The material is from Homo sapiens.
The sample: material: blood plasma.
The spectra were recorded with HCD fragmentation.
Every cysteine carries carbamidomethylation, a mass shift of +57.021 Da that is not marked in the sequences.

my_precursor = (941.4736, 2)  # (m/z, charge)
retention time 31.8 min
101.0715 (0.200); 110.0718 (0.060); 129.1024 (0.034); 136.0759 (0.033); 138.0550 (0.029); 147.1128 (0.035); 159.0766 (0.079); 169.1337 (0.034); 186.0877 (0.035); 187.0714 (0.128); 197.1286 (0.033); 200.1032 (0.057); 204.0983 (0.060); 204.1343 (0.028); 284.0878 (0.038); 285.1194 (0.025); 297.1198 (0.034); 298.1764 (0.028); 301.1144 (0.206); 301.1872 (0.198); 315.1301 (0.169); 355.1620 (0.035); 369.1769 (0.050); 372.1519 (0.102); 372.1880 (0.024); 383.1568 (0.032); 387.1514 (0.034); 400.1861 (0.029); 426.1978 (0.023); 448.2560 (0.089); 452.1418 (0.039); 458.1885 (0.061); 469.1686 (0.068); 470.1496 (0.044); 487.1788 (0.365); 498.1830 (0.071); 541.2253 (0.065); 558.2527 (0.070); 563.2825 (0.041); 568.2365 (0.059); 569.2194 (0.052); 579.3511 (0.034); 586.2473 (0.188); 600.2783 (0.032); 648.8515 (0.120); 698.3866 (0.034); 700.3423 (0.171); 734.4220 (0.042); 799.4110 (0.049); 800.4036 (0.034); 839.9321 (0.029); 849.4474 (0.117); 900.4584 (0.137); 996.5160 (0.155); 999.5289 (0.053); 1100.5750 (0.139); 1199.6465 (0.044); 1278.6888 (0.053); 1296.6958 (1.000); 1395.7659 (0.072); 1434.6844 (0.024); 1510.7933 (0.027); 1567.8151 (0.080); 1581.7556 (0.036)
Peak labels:
y1: 147.1128
y2: 204.1343
y3: 301.1872
y4: 448.2560
y5: 563.2825
y6: 700.3423
y7: 799.4110
y8: 900.4584
y9: 999.5289
y10: 1100.5750
y11: 1199.6465
y12: 1296.6958
y12^2: 648.8515
y13: 1395.7659
y13^2: 698.3866
y14: 1510.7933
y15: 1567.8151
b2: 187.0714
b3: 315.1301
b4: 372.1519
b5: 487.1788
b6: 586.2473
b14: 1434.6844
b15: 1581.7556
y1-H2O: 129.1024
y12-H2O: 1278.6888
y16-NH3^2: 839.9321
b3-H2O: 297.1198
b5-H2O: 469.1686
b5-NH3: 470.1496
b6-H2O: 568.2365
b6-NH3: 569.2194
a2: 159.0766
a6: 558.2527
VP-CO internal: 169.1337
QG internal: 186.0877
VP internal: 197.1286
AQ internal: 200.1032
PVT internal: 298.1764
QGD internal: 301.1144
GDVP internal: 369.1769
QGDV internal: 400.1861
imm(Q): 101.0715
imm(H): 110.0718
Putative peptide: DAQGDVPVTVTVHDFPGK, high
Chemical formula: C83H128N22O28
Calculated mass: 1880.9268 Da
Intensity explained: 82%
Backbone bonds with an ion: 16 of 17
Observed mass: 1880.933 Da
Residues the ladder does not order: D1-A2